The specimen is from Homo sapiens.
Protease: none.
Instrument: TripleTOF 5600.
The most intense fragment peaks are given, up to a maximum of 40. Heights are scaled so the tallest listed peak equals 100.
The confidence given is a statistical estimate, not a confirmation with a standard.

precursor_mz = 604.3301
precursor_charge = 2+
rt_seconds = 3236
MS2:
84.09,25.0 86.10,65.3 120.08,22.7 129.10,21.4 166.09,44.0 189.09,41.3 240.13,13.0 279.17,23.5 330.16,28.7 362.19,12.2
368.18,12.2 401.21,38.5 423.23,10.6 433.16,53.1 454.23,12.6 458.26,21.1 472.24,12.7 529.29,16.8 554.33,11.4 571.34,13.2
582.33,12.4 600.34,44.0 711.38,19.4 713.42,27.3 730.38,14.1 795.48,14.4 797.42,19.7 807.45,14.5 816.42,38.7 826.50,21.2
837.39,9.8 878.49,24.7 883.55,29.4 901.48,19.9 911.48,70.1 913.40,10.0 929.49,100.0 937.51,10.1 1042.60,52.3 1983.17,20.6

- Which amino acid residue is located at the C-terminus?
  F, that is, phenylalanine.

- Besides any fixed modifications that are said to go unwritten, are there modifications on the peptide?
  Negative.

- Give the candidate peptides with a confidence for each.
  SELAAKESLIF
Estimated probability: 99%
Other contenders: none found

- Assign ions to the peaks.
    166.09 y1
  279.17 y2
  807.45 y7
  878.49 y8
  330.16 b3
  401.21 b4
  472.24 b5
  600.34 b6
  816.42 b8
  929.49 b9
  1042.60 b10
  454.23 b5-18
  582.33 b6-18
  711.38 b7-18
  911.48 b9-18
  189.09 a2
  458.26 int KESL
  86.10 imm. L/I
  120.08 imm. F

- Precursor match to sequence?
  m/z (calc) = 604.3321; error = -3.3 ppm.

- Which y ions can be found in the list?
  y1, y2, y7 and y8.

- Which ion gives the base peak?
  The signal at m/z 929.49 is annotated b9: the first 9 residues (SELAAKESL), charge 1+.